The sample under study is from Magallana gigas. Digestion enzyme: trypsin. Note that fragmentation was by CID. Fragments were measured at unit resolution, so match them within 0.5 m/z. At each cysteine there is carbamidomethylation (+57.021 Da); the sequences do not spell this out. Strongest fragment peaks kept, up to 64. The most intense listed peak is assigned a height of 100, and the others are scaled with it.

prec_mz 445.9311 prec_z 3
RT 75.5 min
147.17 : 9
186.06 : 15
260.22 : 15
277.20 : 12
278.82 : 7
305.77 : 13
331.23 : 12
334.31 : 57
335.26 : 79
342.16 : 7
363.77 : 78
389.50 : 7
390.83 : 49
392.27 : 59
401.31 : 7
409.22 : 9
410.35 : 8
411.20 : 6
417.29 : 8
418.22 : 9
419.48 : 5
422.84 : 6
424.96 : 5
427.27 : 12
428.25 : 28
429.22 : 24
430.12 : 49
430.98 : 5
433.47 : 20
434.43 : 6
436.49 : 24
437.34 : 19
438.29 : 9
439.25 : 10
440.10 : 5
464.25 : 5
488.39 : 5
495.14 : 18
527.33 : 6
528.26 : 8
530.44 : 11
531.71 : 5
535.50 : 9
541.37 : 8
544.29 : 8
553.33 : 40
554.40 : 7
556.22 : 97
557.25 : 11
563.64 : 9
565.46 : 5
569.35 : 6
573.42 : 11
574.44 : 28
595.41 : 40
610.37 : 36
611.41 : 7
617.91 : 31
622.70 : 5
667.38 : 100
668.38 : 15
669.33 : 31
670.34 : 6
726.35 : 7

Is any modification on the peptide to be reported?
The answer is no.

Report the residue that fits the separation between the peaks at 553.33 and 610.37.
The match is glycine (G): gap 57.04, residue mass 57.02.

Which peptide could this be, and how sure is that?
1. HGTIFLGGPPLVK (0.99)

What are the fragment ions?
y1 = 147.17, y5^2 = 277.20, y6^2 = 305.77, y7^2 = 334.31, b6^2 = 335.26, y3-NH3 = 342.16, b7^2 = 363.77, y8^2 = 390.83, b8^2 = 392.27, b4 = 409.22, y4-NH3 = 439.25, y9^2 = 464.25, a5 = 528.26, y5 = 553.33, y5 isotope = 554.40, b5 = 556.22, b5 isotope = 557.25, b12^2 = 595.41, y6 = 610.37, y6 isotope = 611.41, y7 = 667.38, y7 isotope = 668.38, b6 = 669.33, b6 isotope = 670.34, b7 = 726.35